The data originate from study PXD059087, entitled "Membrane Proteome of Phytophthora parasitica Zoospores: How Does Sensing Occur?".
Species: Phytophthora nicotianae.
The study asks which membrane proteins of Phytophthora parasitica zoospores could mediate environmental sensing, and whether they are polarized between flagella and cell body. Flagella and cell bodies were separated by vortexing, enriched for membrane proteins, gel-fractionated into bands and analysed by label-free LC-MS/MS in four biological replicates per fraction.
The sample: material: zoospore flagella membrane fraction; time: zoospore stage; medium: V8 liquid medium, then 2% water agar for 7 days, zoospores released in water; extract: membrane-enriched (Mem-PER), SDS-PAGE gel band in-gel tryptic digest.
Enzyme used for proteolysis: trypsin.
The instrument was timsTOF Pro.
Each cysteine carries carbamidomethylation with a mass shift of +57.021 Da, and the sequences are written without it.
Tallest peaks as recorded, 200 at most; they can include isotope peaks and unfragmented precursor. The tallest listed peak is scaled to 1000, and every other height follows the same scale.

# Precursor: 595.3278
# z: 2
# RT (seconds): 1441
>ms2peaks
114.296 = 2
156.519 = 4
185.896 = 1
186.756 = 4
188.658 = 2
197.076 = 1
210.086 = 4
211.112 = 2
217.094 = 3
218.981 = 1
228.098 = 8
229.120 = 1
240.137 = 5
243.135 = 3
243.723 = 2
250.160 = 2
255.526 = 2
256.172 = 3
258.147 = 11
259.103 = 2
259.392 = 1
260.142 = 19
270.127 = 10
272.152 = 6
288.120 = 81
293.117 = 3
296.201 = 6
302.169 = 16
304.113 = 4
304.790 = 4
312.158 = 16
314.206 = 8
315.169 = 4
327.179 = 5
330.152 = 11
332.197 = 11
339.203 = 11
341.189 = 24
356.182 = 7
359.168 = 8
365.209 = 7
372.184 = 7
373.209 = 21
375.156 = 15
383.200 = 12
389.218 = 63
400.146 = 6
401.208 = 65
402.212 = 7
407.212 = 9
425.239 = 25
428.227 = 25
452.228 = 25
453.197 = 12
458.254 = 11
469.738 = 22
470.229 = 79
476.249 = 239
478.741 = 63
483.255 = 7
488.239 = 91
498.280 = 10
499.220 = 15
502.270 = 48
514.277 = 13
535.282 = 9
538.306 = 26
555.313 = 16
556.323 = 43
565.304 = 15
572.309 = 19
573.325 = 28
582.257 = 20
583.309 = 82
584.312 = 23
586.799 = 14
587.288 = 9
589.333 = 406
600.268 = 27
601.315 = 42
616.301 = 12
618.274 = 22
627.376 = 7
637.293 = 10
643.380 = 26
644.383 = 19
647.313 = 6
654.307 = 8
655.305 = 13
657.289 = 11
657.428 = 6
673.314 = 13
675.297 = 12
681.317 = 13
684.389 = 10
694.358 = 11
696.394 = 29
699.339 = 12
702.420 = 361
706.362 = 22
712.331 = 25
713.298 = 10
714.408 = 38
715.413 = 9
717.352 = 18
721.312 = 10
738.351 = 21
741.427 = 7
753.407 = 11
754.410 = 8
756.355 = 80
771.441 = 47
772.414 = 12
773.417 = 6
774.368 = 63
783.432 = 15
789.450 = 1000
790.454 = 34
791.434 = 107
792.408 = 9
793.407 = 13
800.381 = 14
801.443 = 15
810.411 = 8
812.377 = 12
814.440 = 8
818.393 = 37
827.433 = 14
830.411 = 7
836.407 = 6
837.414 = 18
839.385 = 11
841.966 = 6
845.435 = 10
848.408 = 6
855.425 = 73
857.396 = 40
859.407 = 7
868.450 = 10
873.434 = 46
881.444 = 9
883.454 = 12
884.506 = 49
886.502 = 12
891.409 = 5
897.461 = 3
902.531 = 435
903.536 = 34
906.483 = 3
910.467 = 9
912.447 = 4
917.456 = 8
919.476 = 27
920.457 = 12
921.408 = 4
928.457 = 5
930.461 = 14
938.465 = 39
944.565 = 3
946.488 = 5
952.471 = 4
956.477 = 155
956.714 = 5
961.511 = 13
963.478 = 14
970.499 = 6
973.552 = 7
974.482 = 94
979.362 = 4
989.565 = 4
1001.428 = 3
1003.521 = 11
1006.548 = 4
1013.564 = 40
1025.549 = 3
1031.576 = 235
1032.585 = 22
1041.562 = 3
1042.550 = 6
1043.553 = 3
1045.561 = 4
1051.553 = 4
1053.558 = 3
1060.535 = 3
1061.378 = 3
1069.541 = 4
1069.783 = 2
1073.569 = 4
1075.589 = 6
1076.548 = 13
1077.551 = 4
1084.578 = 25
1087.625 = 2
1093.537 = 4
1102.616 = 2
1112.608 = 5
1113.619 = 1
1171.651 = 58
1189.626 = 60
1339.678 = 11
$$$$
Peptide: SAELSLLSGNAK
Conf.: 0.99
Formula: C50H88N14O19
Theoretical neutral mass: 1188.6350 Da
Error: +5.1 ppm
Share of listed intensity explained: 60%
Bond coverage: 9 of 11
Measured neutral mass: 1188.641 Da
Explained peaks: 332.197: y3 +NAK; 389.218: y4 +G; 476.249: y5 +S; 589.333: y6 +L; 702.420: y7 +L; 789.450: y8 +S; 902.531: y9 +L; 1031.576: y10 +E; 1102.616: y11 +A; 288.120: b3 +SAE; 401.208: b4 +L; 488.239: b5 +S; 601.315: b6 +L; 714.408: b7 +L; 801.443: b8 +S; 315.169: y3-NH3; 372.184: y4-NH3; 572.309: y6-NH3; 771.441: y8-H2O; 772.414: y8-NH3; 1013.564: y10-H2O; 383.200: b4-H2O; 470.229: b5-H2O; 583.309: b6-H2O; 696.394: b7-H2O; 783.432: b8-H2O; 1025.549: b11-H2O; 373.209: a4; 573.325: a6; 240.137: int LSG-H2O; 243.135: int EL; 258.147: int LSG; 259.103: int SGN; 402.212: b4 iso1; 584.312: b6-H2O iso1; 715.413: b7 iso1; 773.417: y8-NH3 iso1; 790.454: y8 iso1; 903.536: y9 iso1; 1032.585: y10 iso1